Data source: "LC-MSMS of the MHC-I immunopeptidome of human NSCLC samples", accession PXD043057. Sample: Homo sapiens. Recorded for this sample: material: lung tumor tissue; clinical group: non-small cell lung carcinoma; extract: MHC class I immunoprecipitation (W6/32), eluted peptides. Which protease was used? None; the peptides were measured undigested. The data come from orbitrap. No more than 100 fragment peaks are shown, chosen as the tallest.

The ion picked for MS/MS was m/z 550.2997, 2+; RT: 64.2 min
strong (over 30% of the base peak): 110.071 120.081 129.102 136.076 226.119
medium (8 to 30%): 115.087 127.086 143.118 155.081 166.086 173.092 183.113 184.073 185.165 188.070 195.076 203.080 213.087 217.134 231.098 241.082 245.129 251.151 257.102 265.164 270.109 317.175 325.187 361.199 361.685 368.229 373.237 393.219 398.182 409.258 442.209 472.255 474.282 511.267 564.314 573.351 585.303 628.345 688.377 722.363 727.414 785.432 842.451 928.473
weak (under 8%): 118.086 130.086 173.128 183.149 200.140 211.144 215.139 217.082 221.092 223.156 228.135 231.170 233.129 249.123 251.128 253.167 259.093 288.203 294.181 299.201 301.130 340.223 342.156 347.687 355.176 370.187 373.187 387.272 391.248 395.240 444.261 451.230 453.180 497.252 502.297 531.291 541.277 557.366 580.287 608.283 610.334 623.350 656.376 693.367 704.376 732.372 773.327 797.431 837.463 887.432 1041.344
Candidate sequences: {"FPQVPYHLV": "very high, 99%"}
Formula: C55H78N12O12
Theoretical neutral mass: 1098.5862 Da
Bonds covered: 7 of 8
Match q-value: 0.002
Fragment annotation:
m/z 110.071: H immonium
m/z 118.086: y1
m/z 120.081: F immonium
m/z 136.076: Y immonium
m/z 217.134: a2
m/z 231.170: y2
m/z 245.129: b2
m/z 325.187: internal-PQV
m/z 355.176: b3-H2O
m/z 368.229: y3
m/z 373.187: b3
m/z 398.182: internal-PYH
m/z 444.261: a4
m/z 472.255: b4
m/z 497.252: internal-VPYH
m/z 511.267: internal-PYHL
m/z 531.291: y4
m/z 585.303: internal-PQVPY
m/z 628.345: y5
m/z 704.376: a6
m/z 722.363: internal-PQVPYH
m/z 727.414: y6
m/z 732.372: b6